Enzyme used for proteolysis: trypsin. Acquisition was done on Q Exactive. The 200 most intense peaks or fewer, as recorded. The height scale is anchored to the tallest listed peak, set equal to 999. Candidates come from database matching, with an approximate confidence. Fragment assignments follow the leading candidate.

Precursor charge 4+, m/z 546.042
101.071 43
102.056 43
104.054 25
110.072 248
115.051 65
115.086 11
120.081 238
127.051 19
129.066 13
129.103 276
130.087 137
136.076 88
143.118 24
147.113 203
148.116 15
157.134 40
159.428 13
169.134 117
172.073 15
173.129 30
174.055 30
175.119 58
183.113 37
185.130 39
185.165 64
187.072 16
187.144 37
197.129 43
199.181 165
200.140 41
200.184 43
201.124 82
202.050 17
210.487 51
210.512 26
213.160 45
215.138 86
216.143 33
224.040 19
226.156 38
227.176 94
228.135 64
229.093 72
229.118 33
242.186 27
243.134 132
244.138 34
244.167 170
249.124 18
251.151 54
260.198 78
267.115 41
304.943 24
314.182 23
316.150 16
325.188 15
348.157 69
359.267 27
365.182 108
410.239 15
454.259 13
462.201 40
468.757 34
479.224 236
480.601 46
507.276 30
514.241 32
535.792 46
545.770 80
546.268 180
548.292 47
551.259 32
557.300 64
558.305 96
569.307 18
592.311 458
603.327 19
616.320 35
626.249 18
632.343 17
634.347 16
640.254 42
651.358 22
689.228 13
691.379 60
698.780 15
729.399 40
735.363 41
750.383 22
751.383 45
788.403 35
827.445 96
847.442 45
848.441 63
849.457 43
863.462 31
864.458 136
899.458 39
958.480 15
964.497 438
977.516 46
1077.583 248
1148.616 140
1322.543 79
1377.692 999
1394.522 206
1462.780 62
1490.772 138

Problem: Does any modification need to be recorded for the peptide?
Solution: Reportable modification: yes; dioxidation on W18.

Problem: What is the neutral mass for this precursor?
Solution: 2180.139 Da; that is (m/z − 1.00728) times 4.

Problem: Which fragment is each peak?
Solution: 101.071 [Imm-Q], 110.072 [Imm-H], 115.051 [internal GG], 129.066 [internal AG], 129.103 [y1-H2O+], 130.087 [y1-NH3+], 147.113 [y1+], 148.116 [y1+ iso1], 157.134 [internal LA-CO], 173.129 [internal TV-CO], 183.113 [internal TV-H2O], 185.130 [internal LA], 185.165 [internal LV-CO], 187.144 [internal IT-CO], 197.129 [internal IT-H2O], 200.140 [internal IN-CO], 201.124 [internal TV], 213.160 [internal LV], 215.138 [internal IT], 216.143 [internal IT iso1], 228.135 [internal IN], 229.118 [internal DI], 251.151 [internal HL], 348.157 [y2-NH3+], 365.182 [y2+], 462.201 [y3-NH3+], 479.224 [y3+], 514.241 [b4+], 592.311 [y4+], 603.327 [b11++], 691.379 [y5+], 827.445 [b7+], 964.497 [b8+], 1077.583 [b9+], 1148.616 [b10+], 1377.692 [b13+], 1462.780 [a14+], 1490.772 [b14+]

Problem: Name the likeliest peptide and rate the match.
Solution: RNQDITVHLAGGDLVINW[Dioxidation]K
Match probability: 90%

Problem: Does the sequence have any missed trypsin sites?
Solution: Yes, 1: after R1.